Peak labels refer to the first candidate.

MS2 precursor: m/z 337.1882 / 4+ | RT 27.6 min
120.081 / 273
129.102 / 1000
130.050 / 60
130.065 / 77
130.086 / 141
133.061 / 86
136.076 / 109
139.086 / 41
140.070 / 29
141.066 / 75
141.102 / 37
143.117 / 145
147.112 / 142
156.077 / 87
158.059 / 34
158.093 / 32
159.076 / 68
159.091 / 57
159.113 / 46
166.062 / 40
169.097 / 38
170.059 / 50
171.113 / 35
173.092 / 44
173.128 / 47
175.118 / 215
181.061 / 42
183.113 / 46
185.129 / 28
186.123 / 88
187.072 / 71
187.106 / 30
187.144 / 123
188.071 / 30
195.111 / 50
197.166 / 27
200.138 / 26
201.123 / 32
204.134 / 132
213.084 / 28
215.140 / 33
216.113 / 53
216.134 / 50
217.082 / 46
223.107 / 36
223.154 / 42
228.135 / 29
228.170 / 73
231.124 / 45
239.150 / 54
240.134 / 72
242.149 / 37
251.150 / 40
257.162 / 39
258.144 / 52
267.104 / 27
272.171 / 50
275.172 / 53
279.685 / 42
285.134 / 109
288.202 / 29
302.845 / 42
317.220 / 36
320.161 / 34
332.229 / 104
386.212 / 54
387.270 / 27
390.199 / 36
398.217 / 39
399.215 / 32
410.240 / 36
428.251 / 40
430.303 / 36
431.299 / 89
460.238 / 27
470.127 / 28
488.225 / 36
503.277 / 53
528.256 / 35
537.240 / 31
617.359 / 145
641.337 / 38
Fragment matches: 147.112 = y1 +K; 204.134 = y2 +G; 332.229 = y3 +K; 431.299 = y4 +V; 617.359 = y6 +GE; 186.123 = b2 +GK; 257.162 = b3 +A; 129.102 = y1-H2O; 130.086 = y1-NH3; 187.106 = y2-NH3; 169.097 = b2-NH3; 239.150 = b3-H2O; 240.134 = b3-NH3; 120.081 = b3-H2O(2+)
Candidates, best first: {"GKAEETLGEVKGK": 0.99}
PTMs: none
Chemical formula: C57H100N16O21
Matched intensity: 41%
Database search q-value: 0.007
Neutral mass: 1344.724 Da

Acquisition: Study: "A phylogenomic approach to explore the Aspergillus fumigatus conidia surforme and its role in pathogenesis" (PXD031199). Digestion of the proteins employed trypsin. Tandem mass spectra were obtained on Q Exactive HF.